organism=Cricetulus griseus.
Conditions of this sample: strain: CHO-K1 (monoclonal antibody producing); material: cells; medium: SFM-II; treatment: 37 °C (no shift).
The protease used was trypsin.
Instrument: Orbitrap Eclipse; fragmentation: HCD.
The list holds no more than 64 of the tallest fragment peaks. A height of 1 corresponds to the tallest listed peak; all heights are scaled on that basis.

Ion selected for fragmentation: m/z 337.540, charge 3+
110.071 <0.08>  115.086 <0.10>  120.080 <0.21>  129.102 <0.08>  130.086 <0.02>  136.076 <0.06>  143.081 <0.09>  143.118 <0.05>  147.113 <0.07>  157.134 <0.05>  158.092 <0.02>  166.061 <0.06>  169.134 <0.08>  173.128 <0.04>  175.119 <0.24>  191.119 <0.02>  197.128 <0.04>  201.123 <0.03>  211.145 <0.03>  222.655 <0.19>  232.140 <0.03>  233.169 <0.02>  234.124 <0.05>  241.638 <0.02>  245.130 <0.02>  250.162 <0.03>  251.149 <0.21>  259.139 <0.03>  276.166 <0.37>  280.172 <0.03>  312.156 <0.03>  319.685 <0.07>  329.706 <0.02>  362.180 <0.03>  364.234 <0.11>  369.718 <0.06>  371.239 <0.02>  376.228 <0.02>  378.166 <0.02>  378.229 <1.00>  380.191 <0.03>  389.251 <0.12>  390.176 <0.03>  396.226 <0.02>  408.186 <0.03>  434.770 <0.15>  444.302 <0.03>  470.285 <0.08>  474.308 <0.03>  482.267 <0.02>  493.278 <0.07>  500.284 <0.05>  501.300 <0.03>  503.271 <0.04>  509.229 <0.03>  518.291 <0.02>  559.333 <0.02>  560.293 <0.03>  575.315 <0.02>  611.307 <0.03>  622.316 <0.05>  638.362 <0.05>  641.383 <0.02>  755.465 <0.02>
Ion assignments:
mz,ion
175.119,y1+
444.302,y3+
222.655,y3++
559.333,y4+
280.172,y4++
329.706,y5++
755.465,y6+
378.229,y6++
434.770,y7++
470.285,y8++
143.081,b2+
158.092,y1-NH3+
641.383,y5-NH3+
369.718,y6-NH3++
115.086,a2+
169.134,int PV-CO
197.128,int PV
211.145,int IP
312.156,int PVD
Assignment: AAIPVDLRR - 99%
Mods: none
Formula: C44H79N15O12
Share of listed intensity explained: 47%
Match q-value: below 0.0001
Measured neutral mass: 1009.598 Da
Probable second peptide in the scan: IHLEELTR [z=3] - b2+ 251.149, y2+ 276.166, b3+ 364.234, y3+ 389.251, b4+ 493.278, y4+ 518.291, b5+ 622.316